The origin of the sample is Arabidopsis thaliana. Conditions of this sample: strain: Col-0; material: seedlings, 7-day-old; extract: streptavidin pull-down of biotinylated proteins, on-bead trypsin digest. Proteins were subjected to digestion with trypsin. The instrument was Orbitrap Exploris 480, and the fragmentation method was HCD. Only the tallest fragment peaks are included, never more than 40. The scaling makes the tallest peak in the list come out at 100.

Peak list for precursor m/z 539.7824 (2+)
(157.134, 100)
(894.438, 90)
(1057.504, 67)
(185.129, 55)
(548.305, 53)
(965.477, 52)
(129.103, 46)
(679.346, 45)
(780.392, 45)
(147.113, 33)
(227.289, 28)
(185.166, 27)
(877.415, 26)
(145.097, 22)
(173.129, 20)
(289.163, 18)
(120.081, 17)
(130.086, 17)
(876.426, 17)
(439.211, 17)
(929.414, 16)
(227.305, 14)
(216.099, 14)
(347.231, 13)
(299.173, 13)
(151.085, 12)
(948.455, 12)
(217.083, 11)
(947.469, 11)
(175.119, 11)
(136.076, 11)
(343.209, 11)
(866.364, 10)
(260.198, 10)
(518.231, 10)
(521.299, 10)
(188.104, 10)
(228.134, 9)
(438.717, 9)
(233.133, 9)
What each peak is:
147.11 → y1
260.20 → y2
347.23 → y3
548.31 → y5
679.35 → y6
780.39 → y7
894.44 → y8
965.48 → y9
185.13 → b2
299.17 → b3
129.10 → y1-H2O
130.09 → y1-NH3
876.43 → y8-H2O
877.42 → y8-NH3
438.72 → y8-H2O²⁺
439.21 → y8-NH3²⁺
947.47 → y9-H2O
948.46 → y9-NH3
157.13 → a2
188.10 → NT-CO internal
216.10 → NT internal
Proposed sequence: LANTMSNSLK
How sure: 0.99
Formula: C44H79N13O16S
Theoretical neutral mass: 1077.5488 Da
Share of listed intensity explained: 67%
Backbone bonds with an ion: 8 of 9